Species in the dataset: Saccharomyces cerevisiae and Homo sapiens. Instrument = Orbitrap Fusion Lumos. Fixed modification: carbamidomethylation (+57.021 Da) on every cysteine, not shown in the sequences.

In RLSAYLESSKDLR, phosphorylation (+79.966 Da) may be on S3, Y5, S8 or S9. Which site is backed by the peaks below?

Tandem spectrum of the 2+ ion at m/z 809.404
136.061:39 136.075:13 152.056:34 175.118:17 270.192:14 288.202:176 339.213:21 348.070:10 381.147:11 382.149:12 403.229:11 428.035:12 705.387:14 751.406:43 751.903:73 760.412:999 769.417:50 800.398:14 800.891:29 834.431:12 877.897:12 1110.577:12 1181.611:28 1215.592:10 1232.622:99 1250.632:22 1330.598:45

Modification site S3, peptide RLS[Phospho]AYLESSKDLR. Evidence: y9 at 1110.577 and y10 at 1181.611. Fits S3. Does not fit Y5. Fits S3, not S8: y6 at 705.387, y9 at 1110.577 and y10 at 1181.611. S3, not S9, is consistent with y6 at 705.387, y9 at 1110.577 and y10 at 1181.611.

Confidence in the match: almost certain
Marked peaks:
175.118 → y1
288.202 → y2
403.229 → y3
705.387 → y6
834.431 → y7
1110.577 → y9
1181.611 → y10
270.192 → b2
1330.598 → b11
1250.632 → y11-H3PO4
339.213 → b3-H3PO4
1232.622 → b11-H3PO4
760.412 → parent-H3PO4²⁺
800.398 → parent-H2O²⁺
800.891 → parent-NH3²⁺
136.075 → Y immonium